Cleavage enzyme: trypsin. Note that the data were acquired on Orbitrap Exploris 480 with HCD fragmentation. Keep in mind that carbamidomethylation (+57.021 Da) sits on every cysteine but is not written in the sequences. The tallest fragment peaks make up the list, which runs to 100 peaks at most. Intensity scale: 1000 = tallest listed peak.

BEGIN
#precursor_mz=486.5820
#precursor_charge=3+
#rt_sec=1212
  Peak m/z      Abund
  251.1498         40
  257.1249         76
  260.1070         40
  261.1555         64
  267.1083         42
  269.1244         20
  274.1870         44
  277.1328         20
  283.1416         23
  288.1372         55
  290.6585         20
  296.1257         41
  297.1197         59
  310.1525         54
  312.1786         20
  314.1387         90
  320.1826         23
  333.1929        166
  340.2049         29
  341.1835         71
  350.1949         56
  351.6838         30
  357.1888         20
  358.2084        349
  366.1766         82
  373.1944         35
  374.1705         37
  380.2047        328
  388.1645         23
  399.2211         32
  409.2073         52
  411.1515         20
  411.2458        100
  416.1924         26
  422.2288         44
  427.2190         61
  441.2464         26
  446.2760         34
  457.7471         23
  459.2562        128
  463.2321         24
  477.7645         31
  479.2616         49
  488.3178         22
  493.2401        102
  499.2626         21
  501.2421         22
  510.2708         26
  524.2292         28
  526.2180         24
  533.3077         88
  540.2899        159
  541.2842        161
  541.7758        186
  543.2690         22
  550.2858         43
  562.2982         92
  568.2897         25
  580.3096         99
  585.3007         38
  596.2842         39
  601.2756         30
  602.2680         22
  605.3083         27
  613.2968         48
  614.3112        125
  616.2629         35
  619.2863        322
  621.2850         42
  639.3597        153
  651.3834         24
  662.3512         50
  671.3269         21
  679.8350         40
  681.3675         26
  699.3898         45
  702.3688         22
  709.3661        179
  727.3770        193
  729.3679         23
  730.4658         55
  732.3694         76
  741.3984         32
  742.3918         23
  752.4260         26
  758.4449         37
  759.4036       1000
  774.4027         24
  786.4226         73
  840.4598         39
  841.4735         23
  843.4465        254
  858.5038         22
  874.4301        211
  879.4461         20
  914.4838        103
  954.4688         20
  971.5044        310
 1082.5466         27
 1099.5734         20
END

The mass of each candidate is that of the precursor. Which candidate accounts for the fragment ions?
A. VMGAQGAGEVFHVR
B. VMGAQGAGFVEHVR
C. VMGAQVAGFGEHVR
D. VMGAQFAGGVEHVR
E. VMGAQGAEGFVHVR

B fits best. Matched ions (b and y): 13 for A, 16 for B, 9 for C, 11 for D and 12 for E.

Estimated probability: 99%
What each peak is: 274.1870 is y2+ | 411.2458 is y3+ | 540.2899 is y4+ | 639.3597 is y5+ | 320.1826 is y5++ | 786.4226 is y6+ | 843.4465 is y7+ | 422.2288 is y7++ | 914.4838 is y8+ | 457.7471 is y8++ | 971.5044 is y9+ | 1099.5734 is y10+ | 550.2858 is y10++ | 614.3112 is y12++ | 679.8350 is y13++ | 288.1372 is b3+ | 1082.5466 is y10-NH3+ | 541.2842 is y10-H2O++ | 541.7758 is y10-NH3++ | 605.3083 is y12-H2O++ | 671.3269 is y13-NH3++ | 729.3679 is p++ | 257.1249 is int(GAQ) | 260.1070 is int(MGA) | 388.1645 is int(MGAQ)
Probable second peptide in the scan: VEHLTFICTPNK, charge 3, m/z 486.92; its peaks: 261.1555 is y2+ | 358.2084 is y3+ | 366.1766 is b3+ | 459.2562 is y4+ | 479.2616 is b4+ | 580.3096 is b5+ | 619.2863 is y5+ | 727.3770 is b6+ | 732.3694 is y6+ | 840.4598 is b7+